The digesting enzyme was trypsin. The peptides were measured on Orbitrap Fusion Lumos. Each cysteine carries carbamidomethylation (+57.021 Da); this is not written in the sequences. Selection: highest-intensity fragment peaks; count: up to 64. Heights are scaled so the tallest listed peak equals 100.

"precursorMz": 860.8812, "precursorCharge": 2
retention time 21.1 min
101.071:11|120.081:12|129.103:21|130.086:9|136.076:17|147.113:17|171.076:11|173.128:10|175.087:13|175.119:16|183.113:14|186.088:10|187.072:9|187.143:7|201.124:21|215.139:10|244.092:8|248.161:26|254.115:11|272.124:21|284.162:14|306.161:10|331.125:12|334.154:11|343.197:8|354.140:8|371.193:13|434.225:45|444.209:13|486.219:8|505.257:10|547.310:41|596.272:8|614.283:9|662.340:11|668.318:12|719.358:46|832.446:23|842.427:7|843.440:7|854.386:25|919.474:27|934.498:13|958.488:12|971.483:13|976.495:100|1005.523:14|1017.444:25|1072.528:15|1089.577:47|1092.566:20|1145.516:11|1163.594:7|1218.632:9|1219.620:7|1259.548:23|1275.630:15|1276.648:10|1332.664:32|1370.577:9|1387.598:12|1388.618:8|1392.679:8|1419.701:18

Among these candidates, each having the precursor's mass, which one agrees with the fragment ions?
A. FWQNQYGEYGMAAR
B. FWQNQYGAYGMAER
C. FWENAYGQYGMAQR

Answer: A

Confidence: 99%
Annotation: 175.119 y1 +R, 505.257 y5, 668.318 y6 +Y, 854.386 y8 +GE, 1017.444 y9 +Y, 1145.516 y10 +Q, 1259.548 y11 +N, 1387.598 y12 +Q, 334.154 b2 +FW, 1370.577 y12-NH3, 444.209 b3-H2O, 306.161 a2, 434.225 a3, 101.071 immonium Q, 120.081 immonium F, 136.076 immonium Y
Likely co-fragmented peptide: ISTSGGELGSLGDIGETK, charge 2, m/z 860.93; its peaks: 147.113 y1, 201.124 b2, 248.161 y2, 547.310 y5, 662.340 y6, 719.358 y7, 832.446 y8, 919.474 y9, 976.495 y10, 1089.577 y11, 1332.664 y14, 1419.701 y15